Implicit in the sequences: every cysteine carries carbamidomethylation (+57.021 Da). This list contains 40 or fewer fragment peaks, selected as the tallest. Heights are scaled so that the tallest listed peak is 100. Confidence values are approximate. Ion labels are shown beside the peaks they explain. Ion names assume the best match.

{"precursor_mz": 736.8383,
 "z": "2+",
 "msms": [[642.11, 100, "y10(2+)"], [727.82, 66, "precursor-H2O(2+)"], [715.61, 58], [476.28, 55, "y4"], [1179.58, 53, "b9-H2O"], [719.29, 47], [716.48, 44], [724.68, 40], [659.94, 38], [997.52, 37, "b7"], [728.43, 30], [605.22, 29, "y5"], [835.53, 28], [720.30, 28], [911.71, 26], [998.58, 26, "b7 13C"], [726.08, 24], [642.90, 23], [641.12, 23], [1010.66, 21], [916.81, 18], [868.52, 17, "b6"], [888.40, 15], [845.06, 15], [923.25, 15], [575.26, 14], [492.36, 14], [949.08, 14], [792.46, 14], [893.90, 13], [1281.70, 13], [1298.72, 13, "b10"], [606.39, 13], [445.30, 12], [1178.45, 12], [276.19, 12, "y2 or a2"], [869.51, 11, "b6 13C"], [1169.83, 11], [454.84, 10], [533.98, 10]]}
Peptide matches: {"[Carbamyl]-FLCCMLETVTR": 0.85}
Mods: carbamylation on the N-terminus | Calculated monoisotopic mass: 1471.6622 Da | Mass error: -0.1 ppm | Matched intensity: 40% | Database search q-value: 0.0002 | Residues the ladder does not order: L2-L6, T8-T10

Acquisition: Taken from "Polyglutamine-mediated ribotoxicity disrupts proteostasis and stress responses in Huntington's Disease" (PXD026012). Organisms in this study: Homo sapiens and Mus musculus. The study asks how polyglutamine-expanded huntingtin disrupts translation, leading to ribosome pausing, collisions and eIF5A depletion in Huntington's disease models. Proteomics was done on isolated polysomes, including RNase-digested polysomes, and on detergent-resistant aggregate fractions from HD mouse brain and cultured cells. Recorded for this sample: method: CID, ion trap MS/MS peak list (MaxQuant). Proteins were cut into peptides with trypsin. Expect fragment mass errors of up to 0.5 m/z.